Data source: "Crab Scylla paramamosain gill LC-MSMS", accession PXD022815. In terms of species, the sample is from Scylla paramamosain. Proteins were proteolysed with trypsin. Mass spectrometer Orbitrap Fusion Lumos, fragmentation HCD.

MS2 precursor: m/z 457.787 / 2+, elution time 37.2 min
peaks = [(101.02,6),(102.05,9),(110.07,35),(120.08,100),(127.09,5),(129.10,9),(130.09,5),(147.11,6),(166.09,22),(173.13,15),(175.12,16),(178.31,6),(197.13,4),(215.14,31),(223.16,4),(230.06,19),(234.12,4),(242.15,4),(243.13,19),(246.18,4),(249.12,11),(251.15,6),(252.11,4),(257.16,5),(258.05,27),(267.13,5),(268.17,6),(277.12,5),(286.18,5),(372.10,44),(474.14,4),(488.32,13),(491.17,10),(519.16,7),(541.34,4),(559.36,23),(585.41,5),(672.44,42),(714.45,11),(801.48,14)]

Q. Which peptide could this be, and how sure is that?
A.
#1 LELATLVR (prob. 99%)

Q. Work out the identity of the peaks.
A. y6 672.44, a2 215.14, y5 559.36, b2 243.13, y1 175.12, y7 801.48, y4 488.32, immonium E 102.05, int. LAT-H2O 268.17, y2-NH3 257.16, int. LAT 286.18, y5-H2O 541.34

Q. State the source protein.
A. Proteasome subunit alpha type (O3P69_016570, A0AAW0SXV0), residues 211 to 218.

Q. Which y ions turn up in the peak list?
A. y1, y4, y5, y6 and y7.

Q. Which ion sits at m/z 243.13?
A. The ion observed at m/z 243.13 is b2. It represents the first 2 residues (LE), charge 1+.

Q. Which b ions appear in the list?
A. b2.